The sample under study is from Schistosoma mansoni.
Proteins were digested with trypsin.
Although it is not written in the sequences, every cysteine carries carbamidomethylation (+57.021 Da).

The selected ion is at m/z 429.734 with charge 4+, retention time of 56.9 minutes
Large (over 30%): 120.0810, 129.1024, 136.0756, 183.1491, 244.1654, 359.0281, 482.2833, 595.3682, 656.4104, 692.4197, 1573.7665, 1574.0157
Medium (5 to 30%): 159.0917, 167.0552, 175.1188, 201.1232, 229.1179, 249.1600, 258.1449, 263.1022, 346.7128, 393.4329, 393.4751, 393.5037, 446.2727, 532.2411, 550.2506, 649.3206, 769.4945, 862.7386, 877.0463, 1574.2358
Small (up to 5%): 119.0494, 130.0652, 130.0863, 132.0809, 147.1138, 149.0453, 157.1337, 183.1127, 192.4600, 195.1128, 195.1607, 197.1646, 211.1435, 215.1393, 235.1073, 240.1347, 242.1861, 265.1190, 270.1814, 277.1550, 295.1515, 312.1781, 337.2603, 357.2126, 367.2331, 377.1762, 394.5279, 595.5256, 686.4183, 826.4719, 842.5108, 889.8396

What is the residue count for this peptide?
Residues: 14.

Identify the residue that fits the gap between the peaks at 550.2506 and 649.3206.
With a residue mass of 99.0684, valine (V) matches the gap of 99.0700.

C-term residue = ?
Residue: arginine (R).

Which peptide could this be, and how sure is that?
KEYEVFDLPLGLHR
Match confidence: secure, 99%

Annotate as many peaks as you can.
y1 +R = 175.1188 | y2 +H = 312.1781 | y4 +GL = 482.2833 | y5 +L = 595.3682 | y6 +P = 692.4197 | y6++ = 346.7128 | b2 +KE = 258.1449 | b4 +YE = 550.2506 | b5 +V = 649.3206 | y2-NH3 = 295.1515 | b2-H2O = 240.1347 | b4-H2O = 532.2411 | internal-LP-CO = 183.1491 | internal-EV-CO = 201.1232 | internal-LP = 211.1435 | internal-EV = 229.1179 | internal-FD-CO = 235.1073 | internal-FD = 263.1022 | Imm-F = 120.0810 | Imm-Y = 136.0756

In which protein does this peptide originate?
VPS13C protein, putative (A0A5K4EB16), residues 2586 to 2599; it is shared, with other genes numbering 2.